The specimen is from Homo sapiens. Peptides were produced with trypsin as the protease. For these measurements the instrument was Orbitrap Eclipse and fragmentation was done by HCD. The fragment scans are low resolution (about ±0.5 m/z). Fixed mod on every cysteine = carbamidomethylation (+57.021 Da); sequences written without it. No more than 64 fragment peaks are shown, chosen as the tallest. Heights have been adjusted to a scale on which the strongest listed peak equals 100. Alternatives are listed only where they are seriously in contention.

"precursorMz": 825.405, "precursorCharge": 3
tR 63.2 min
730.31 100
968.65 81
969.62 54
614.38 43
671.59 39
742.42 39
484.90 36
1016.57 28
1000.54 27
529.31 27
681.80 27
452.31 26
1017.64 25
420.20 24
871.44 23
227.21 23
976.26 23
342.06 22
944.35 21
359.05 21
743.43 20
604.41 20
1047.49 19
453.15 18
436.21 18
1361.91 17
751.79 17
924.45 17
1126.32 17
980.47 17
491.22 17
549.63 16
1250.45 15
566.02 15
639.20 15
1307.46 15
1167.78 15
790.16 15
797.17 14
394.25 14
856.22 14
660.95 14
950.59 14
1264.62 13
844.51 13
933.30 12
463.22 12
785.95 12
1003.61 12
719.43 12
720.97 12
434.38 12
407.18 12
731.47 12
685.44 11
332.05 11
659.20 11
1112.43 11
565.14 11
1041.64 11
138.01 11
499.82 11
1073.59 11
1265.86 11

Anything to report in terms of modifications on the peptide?
No.

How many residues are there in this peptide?
Peptide length = 27 residues.

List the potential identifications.
1. MSGTSTPGPSLPPPGAAPEAGPSAPSR [0.99]

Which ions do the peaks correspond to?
{"y3 or b4-18": 359.05, "a5 or y9^2+": 436.21, "y10^2+": 484.90, "b6": 565.14, "y6": 614.38, "y7": 671.59, "y15^2+": 681.80, "b8": 719.43, "y16^2+": 730.31, "y8": 742.42, "y8 M+1": 743.43, "y9": 871.44, "y10-18": 950.59, "y10": 968.65, "y10 M+1": 969.62, "b11": 1016.57, "y13": 1167.78, "y14": 1264.62, "y15": 1361.91}

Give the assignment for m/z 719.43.
For m/z 719.43, the assignment is b8: the first 8 residues (MSGTSTPG), charge 1+.